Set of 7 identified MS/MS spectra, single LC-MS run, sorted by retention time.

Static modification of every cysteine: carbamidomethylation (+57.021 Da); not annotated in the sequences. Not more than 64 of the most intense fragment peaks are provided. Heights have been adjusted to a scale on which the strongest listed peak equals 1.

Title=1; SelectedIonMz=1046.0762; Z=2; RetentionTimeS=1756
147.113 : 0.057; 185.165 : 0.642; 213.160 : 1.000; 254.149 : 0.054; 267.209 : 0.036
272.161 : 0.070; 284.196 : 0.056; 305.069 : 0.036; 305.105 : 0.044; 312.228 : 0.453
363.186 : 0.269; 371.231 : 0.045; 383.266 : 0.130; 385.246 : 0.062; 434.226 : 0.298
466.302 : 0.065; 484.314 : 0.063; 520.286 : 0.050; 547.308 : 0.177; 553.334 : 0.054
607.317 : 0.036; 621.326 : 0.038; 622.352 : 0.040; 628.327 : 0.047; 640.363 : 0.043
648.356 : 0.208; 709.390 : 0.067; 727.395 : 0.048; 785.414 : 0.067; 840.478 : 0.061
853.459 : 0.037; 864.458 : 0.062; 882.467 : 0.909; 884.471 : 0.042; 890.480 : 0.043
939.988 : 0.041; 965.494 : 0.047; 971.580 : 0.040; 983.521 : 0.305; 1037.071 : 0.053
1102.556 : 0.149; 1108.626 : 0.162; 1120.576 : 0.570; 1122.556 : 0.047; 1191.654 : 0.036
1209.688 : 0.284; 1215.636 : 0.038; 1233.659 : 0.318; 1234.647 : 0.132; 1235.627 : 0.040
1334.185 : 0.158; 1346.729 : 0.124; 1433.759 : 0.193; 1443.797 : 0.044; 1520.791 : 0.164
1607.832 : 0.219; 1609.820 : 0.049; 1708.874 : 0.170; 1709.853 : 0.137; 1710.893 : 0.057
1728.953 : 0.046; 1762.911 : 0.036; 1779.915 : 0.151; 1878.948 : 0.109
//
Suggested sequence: VIVATSSSLLHTPHTLASEK 99%
Chemical formula: C92H155N25O30; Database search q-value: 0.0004
Assignments: 147.11 [y(1)]; 185.17 [a(2)]; 213.16 [b(2)]; 254.15 [int. VAT-18]; 272.16 [int. VAT]; 284.20 [int. IVA]; 312.23 [b(3)]; 363.19 [y(3)]; 383.27 [b(4)]; 385.25 [int. IVAT]; 434.23 [y(4)]; 466.30 [b(5)-18]; 484.31 [b(5)]; 520.29 [int. PHTLA]; 547.31 [y(5)]; 553.33 [b(6)-18]; 607.32 [int. PHTLAS]; 640.36 [b(7)-18]; 648.36 [y(6)]; 727.40 [b(8)-18]; 785.41 [y(7)]; 840.48 [b(9)-18]; 864.46 [y(8)-18]; 882.47 [y(8)]; 890.48 [y(17)^2]; 939.99 [y(18)^2]; 965.49 [y(9)-18]; 971.58 [b(10)]; 983.52 [y(9)]; 1037.07 [prec-18^2]; 1102.56 [y(10)-18]; 1108.63 [b(11)]; 1120.58 [y(10)]; 1191.65 [b(12)-18]; 1209.69 [b(12)]; 1215.64 [y(11)-18]; 1233.66 [y(11)]; 1346.73 [y(12)]; 1433.76 [y(13)]; 1443.80 [b(14)]; 1520.79 [y(14)]; 1607.83 [y(15)]; 1708.87 [y(16)]; 1728.95 [b(17)]; 1762.91 [y(17)-17]; 1779.92 [y(17)]

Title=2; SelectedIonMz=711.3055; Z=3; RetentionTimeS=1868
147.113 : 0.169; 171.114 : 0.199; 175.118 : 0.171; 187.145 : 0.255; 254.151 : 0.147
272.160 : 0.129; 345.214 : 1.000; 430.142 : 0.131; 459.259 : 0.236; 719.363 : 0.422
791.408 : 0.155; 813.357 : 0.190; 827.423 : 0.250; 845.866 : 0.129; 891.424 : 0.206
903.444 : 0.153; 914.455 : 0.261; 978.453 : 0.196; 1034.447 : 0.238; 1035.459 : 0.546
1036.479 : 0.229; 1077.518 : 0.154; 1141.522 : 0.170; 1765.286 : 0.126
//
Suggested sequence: AGGVCEGTVCYSGDM(ox)LNPTK 90%
Chemical formula: C86H138N24O33S3; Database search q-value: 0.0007
Assignments: 147.11 [y(1)]; 345.21 [y(3)]; 459.26 [y(4)]; 719.36 [y(6)]; 813.36 [b(9)-18]; 827.42 [y(8)-64]; 891.42 [y(8)]; 914.46 [y(9)-64]; 978.45 [y(9)]; 1077.52 [y(10)-64]; 1141.52 [y(10)]

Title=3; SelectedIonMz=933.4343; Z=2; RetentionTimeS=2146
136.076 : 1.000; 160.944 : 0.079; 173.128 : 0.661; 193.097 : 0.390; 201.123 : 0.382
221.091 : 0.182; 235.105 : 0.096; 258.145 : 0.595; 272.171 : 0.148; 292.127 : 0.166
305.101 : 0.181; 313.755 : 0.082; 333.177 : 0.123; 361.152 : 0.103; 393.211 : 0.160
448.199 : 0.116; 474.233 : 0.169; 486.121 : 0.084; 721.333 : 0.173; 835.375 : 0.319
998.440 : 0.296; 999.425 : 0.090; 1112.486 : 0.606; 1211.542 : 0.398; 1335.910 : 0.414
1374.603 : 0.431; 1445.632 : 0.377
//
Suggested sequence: SLGYAYVNYNTTADGEK 99%
Chemical formula: C82H120N20O30; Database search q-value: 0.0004
Assignments: 136.08 [immonium Y]; 173.13 [a(2)]; 193.10 [int. GY-28]; 201.12 [b(2)]; 221.09 [int. GY]; 235.11 [int. YA]; 258.15 [b(3)]; 292.13 [int. GYA]; 333.18 [y(3)]; 448.20 [y(4)]; 474.23 [b(5)-18]; 721.33 [y(7)]; 835.38 [y(8)]; 998.44 [y(9)]; 1112.49 [y(10)]; 1211.54 [y(11)]; 1374.60 [y(12)]; 1445.63 [y(13)]

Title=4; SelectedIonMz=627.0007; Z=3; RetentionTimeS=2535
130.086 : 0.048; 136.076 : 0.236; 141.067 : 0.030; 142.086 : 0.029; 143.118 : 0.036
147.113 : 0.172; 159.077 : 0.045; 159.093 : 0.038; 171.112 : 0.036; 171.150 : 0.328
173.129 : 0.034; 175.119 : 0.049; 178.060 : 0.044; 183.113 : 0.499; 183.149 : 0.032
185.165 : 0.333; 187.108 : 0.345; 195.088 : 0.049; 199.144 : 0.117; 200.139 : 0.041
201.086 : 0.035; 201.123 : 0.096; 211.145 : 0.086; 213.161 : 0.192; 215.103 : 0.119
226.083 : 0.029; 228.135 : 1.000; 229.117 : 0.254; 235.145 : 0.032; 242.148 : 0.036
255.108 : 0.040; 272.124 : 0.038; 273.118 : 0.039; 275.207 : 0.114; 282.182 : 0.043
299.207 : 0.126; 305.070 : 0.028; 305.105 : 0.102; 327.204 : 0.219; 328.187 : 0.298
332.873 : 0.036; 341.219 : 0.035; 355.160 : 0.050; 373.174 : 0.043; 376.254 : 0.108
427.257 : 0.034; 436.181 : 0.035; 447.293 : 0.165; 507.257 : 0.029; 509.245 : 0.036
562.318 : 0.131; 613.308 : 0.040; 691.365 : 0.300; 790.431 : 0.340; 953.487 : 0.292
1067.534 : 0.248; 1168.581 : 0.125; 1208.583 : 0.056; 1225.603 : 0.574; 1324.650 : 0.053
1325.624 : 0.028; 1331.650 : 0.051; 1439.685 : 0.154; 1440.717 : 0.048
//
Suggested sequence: GAVVIDVGTNYVEDATKK 99%
Chemical formula: C82H135N21O29; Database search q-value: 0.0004
Assignments: 130.09 [y(1)-17]; 136.08 [immonium Y]; 141.07 [int. GT-18]; 143.12 [int. AV-28]; 147.11 [y(1)]; 159.08 [int. GT]; 171.11 [int. AV]; 171.15 [int. VV-28]; 185.17 [int. VI-28]; 187.11 [int. DV-28]; 199.14 [int. VV]; 200.14 [a(3)]; 201.12 [int. ID-28]; 213.16 [int. VI]; 215.10 [int. DV]; 228.14 [b(3)]; 229.12 [int. ID]; 255.11 [int. GTN-18]; 272.12 [int. DVG]; 273.12 [int. GTN]; 275.21 [y(2)]; 299.21 [a(4)]; 327.20 [b(4)]; 328.19 [int. VID]; 376.25 [y(3)]; 427.26 [int. VVID]; 436.18 [int. GTNY]; 447.29 [y(4)]; 562.32 [y(5)]; 613.31 [y(11)^2]; 691.37 [y(6)]; 790.43 [y(7)]; 953.49 [y(8)]; 1067.53 [y(9)]; 1168.58 [y(10)]; 1208.58 [y(11)-17]; 1225.60 [y(11)]; 1324.65 [y(12)]; 1439.69 [y(13)]

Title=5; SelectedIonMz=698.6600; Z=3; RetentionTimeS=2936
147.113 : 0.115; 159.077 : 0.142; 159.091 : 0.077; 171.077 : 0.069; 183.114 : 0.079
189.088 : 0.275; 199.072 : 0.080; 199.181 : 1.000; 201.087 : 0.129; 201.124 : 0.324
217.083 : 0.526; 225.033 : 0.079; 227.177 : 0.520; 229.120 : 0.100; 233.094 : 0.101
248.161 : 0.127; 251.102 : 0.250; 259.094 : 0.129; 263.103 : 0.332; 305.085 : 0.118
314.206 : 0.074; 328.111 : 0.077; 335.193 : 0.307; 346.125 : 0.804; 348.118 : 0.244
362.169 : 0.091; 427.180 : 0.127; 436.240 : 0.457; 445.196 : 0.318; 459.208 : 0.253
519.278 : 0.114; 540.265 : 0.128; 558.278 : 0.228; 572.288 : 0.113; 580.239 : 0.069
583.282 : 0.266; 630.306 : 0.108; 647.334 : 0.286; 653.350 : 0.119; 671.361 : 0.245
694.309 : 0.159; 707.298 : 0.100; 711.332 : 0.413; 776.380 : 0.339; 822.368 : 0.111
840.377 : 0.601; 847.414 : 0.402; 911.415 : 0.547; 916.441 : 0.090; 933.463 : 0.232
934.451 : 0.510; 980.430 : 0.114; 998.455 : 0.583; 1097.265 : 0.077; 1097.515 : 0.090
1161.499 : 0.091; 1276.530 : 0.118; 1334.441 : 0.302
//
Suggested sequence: LLSEEVFDYSAEQM(ox)TSTK 99%
Chemical formula: C90H140N20O35S; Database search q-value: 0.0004
Assignments: 147.11 [y(1)]; 159.08 [int. SA]; 171.08 [int. TS-18]; 183.11 [int. LS-18]; 189.09 [int. TS]; 199.07 [int. SE-18]; 199.18 [a(2)]; 201.09 [int. AE]; 201.12 [int. LS]; 217.08 [int. SE]; 227.18 [b(2)]; 229.12 [int. EV]; 233.09 [int. YS-18]; 248.16 [y(2)]; 251.10 [int. YS]; 259.09 [int. EE]; 263.10 [int. FD]; 314.21 [b(3)]; 328.11 [int. SEE-18]; 335.19 [y(3)]; 346.13 [int. SEE]; 362.17 [int. VFD]; 436.24 [y(4)]; 445.20 [int. SEEV]; 459.21 [int. LSEE]; 519.28 [y(5)-64]; 572.29 [b(5)]; 583.28 [y(5)]; 647.33 [y(6)-64]; 653.35 [b(6)-18]; 671.36 [b(6)]; 694.31 [y(6)-17]; 711.33 [y(6)]; 776.38 [y(7)-64]; 822.37 [y(7)-18]; 840.38 [y(7)]; 847.41 [y(8)-64]; 911.42 [y(8)]; 933.46 [b(8)]; 934.45 [y(9)-64]; 980.43 [y(9)-18]; 998.46 [y(9)]; 1097.52 [y(10)-64]; 1161.50 [y(10)]; 1276.53 [y(11)]

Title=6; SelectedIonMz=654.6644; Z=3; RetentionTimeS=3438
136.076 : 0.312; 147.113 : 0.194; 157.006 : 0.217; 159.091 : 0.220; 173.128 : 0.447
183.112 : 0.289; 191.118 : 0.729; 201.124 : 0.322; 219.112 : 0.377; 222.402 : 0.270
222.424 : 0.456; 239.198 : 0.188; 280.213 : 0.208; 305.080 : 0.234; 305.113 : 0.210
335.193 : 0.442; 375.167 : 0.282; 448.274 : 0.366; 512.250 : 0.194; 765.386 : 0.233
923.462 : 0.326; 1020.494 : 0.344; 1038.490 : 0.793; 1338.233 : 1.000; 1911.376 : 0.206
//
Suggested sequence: FASSFIASIDGTSTEISTK 90%
Chemical formula: C86H136N20O32; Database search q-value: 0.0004
Assignments: 147.11 [y(1)]; 173.13 [int. SI-28]; 183.11 [int. SI-18]; 191.12 [a(2)]; 201.12 [int. SI]; 219.11 [b(2)]; 335.19 [y(3)]; 375.17 [b(4)-18]; 448.27 [y(4)]; 765.39 [y(7)]; 923.46 [y(9)]; 1020.49 [y(10)-18]; 1038.49 [y(10)]

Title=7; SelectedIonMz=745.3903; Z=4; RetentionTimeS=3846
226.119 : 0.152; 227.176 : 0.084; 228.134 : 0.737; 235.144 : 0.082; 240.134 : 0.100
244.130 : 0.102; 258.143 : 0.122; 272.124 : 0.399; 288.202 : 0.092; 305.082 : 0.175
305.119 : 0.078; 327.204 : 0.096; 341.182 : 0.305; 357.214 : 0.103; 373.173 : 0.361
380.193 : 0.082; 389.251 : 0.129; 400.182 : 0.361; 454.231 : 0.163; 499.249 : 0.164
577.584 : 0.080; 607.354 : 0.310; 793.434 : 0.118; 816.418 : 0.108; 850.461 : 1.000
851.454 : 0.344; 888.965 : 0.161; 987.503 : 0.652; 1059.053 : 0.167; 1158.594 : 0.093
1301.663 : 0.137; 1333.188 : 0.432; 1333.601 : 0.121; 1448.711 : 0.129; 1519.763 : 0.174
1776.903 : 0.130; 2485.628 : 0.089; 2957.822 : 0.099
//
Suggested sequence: SLGDVQVYPDKGTVAFGSGLHGWAFTIR 90%
Chemical formula: C137H204N36O39; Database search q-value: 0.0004
Assignments: 228.13 [int. VQ]; 240.13 [b(3)-18]; 244.13 [int. DK]; 258.14 [b(3)]; 272.12 [int. GDV]; 288.20 [y(2)]; 327.20 [int. VQV]; 341.18 [int. PDK]; 373.17 [b(4)]; 389.25 [y(3)]; 400.18 [int. GDVQ]; 454.23 [b(5)-18]; 499.25 [int. PDKGT]; 607.35 [y(5)]; 793.43 [y(6)]; 850.46 [y(7)]; 851.45 [y(16)-18^2]; 888.97 [y(17)^2]; 987.50 [y(8)]; 1059.05 [y(20)^2]; 1301.66 [y(12)]; 1519.76 [y(14)]; 1776.90 [y(17)]

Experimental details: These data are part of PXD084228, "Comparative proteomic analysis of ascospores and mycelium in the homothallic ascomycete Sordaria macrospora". The sample under study is from Sordaria macrospora. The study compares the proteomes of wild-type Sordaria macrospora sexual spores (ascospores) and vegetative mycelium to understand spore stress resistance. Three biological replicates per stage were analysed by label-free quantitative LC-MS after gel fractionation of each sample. Recorded for this sample: genotype: wild type; medium: SWG medium. Digestion protease: trypsin. Instrument used: Q Exactive HF. Fragmentation used: HCD.